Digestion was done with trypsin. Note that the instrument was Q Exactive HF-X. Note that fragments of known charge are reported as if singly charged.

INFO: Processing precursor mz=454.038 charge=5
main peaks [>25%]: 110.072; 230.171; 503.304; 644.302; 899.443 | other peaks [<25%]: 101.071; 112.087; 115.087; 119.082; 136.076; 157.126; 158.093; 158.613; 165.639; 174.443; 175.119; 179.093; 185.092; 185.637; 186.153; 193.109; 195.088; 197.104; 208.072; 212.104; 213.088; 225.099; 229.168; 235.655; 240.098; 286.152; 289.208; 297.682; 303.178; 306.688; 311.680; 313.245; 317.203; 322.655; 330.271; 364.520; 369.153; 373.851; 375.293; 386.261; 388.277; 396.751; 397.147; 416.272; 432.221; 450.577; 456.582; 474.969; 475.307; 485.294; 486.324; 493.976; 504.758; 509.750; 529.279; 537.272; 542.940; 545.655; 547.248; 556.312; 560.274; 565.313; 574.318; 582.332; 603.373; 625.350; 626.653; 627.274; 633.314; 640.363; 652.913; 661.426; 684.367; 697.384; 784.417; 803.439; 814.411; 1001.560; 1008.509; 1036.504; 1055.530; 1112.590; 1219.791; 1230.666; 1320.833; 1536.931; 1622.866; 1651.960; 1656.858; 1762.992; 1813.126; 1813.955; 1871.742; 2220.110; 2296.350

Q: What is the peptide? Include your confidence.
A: [TMT6plex]-SVSHGSN[Deamidated]HTQK[TMT6plex]PDEQR, probability 99%

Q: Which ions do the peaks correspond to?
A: [(101.071, "imm(Q)"), (110.072, "imm(H)"), (112.087, "imm(R-17)"), (158.093, "y1-17"), (175.119, "y1"), (185.092, "internal-PD-28"), (195.088, "internal-HG"), (197.104, "internal-SH-28"), (213.088, "internal-PD"), (225.099, "internal-SH"), (230.171, "whole tag"), (286.152, "y2-17"), (289.208, "a1"), (303.178, "y2"), (311.680, "b4-18^2+"), (317.203, "b1"), (322.655, "y5^2+"), (369.153, "internal-SHGS"), (388.277, "a2"), (397.147, "internal-HGSN[Deamidated]"), (416.272, "b2"), (432.221, "y3"), (456.582, "y9^3+"), (475.307, "a3"), (485.294, "b3-18"), (486.324, "internal-QK[TMT6plex]"), (503.304, "b3"), (509.750, "b8-18^2+"), (542.940, "y12^3+"), (547.248, "y4"), (556.312, "y7-18^2+"), (560.274, "b9-18^2+"), (565.313, "y7^2+"), (627.274, "y5-17"), (633.314, "b10^2+"), (640.363, "b4"), (644.302, "y5"), (684.367, "y9^2+"), (697.384, "b5"), (784.417, "b6"), (899.443, "b7"), (1001.560, "y6"), (1008.509, "a8"), (1036.504, "b8"), (1112.590, "y7-17"), (1230.666, "y8"), (1622.866, "b11")]

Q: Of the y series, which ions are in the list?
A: y1, y2, y3, y4, y5, y6, y7, y8, y9 and y12.

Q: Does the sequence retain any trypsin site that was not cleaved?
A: Missed sites: 0.

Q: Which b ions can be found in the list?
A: b1, b2, b3, b4, b5, b6, b7, b8, b10 and b11.

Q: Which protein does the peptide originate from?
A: Protein PRRC2C (PRRC2C, Q9Y520), residues 924 to 939.